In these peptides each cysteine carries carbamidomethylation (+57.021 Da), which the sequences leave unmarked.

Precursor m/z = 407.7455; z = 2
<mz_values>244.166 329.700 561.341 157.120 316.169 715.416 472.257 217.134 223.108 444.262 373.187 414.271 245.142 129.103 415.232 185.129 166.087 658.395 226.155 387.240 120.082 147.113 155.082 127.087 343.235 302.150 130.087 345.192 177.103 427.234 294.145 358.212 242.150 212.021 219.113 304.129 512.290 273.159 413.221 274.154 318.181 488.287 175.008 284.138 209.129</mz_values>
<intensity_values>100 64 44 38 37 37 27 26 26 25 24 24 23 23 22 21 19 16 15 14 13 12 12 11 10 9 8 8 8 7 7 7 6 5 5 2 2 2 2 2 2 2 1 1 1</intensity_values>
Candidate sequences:
#1 VGPFAVPK	99%
Precursor mass error: +1.9 ppm | Matched intensity: 71% | Cleavages seen: 7 of 7 | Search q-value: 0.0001 | Organism: Brucella abortus | Measured neutral mass: 813.476 Da
Identified fragments: {"147.11": "y1+", "244.17": "y2+", "343.24": "y3+", "414.27": "y4+", "561.34": "y5+", "658.40": "y6+", "329.70": "y6++", "715.42": "y7+", "358.21": "y7++", "472.26": "b5+", "130.09": "y1-NH3+", "129.10": "a2+", "226.16": "a3+", "444.26": "a5+", "127.09": "GP-CO internal", "155.08": "GP internal", "219.11": "FA internal", "302.15": "GPF internal", "316.17": "PFA internal", "318.18": "FAV internal", "373.19": "GPFA internal", "415.23": "PFAV internal", "512.29": "PFAVP internal", "120.08": "F immonium"}

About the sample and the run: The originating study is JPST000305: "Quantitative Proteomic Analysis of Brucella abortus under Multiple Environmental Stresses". The analysed material came from Brucella abortus. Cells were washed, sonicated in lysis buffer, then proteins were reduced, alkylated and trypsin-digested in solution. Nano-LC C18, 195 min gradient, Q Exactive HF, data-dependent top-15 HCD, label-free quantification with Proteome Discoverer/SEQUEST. Experimental condition: strain: 104-M; material: cells. Protease: trypsin.